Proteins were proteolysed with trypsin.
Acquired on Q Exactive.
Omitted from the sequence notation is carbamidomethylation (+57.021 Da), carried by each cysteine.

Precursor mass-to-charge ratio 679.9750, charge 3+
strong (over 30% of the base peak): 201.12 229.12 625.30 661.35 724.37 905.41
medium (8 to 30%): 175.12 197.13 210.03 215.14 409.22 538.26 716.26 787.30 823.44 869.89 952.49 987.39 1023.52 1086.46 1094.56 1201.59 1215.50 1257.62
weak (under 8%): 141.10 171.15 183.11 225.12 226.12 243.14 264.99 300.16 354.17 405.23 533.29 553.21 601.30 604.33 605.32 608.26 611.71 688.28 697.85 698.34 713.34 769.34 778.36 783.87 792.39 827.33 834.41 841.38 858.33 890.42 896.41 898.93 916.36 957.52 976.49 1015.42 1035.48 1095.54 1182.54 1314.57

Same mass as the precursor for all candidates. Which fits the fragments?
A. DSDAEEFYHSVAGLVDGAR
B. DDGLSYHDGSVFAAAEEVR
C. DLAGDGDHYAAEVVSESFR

C (DLAGDGDHYAAEVVSESFR). For the b and y ions, the match counts are 1 for A, 1 for B and 21 for C.

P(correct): 99%
Interpreted peaks:
* 201.12 = a(2)
* 625.30 = y(5)
* 905.41 = y(17)++
* 229.12 = b(2)
* 724.37 = y(6)
* 1215.50 = b(12)
* 1094.56 = y(10)
* 175.12 = y(1)
* 823.44 = y(7)
* 869.89 = y(16)++
* 409.22 = y(3)
* 1023.52 = y(9)
* 952.49 = y(8)
* 1257.62 = y(11)
* 1086.46 = b(11)
* 538.26 = y(4)
* 896.41 = y(17)-H2O++
* 1015.42 = b(10)
* 1314.57 = b(13)
* 783.87 = y(14)++
* 300.16 = b(3)
* 698.34 = y(12)++ iso1
* 697.85 = y(12)++
* 841.38 = y(15)++